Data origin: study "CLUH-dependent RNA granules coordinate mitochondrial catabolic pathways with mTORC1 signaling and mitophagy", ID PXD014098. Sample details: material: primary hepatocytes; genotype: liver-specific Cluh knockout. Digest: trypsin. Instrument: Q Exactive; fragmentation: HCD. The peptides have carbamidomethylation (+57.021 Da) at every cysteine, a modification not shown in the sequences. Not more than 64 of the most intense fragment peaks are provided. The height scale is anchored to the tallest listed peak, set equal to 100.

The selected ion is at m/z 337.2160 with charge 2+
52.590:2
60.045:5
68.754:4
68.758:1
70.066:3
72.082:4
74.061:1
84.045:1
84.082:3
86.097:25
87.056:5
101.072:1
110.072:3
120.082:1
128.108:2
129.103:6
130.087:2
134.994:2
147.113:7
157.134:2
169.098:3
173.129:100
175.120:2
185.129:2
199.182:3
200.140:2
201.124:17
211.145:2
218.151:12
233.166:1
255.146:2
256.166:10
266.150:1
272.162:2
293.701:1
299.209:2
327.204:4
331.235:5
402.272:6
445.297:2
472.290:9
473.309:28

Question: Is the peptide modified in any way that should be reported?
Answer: Negative.

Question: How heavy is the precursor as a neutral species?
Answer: Neutral mass: 672.417 Da; formula: (m/z − 1.00728) × 2.

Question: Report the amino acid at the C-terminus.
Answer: K, that is, lysine.

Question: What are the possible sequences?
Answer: SLAALAK (confident, 99%)

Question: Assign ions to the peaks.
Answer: y1 at 147.113, y2 at 218.151, y3 at 331.235, y4 at 402.272, y5 at 473.309, y6²⁺ at 293.701, b2 at 201.124, b3 at 272.162, y1-H2O at 129.103, y1-NH3 at 130.087, y2-H2O at 200.140, a1 at 60.045, a2 at 173.129, LA-CO internal at 157.134, LA internal at 185.129, LAA internal at 256.166, AALA internal at 327.204, imm. K-NH3 at 84.082, imm. L/I at 86.097

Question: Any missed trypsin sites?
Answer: It has none.

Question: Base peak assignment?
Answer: The annotation at m/z 173.129 is a2, which stands for the first 2 residues (SL), charge 1+, minus CO.

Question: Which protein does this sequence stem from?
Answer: Large ribosomal subunit protein bL20m (Mrpl20, Q9CQL4), residues 115 to 121.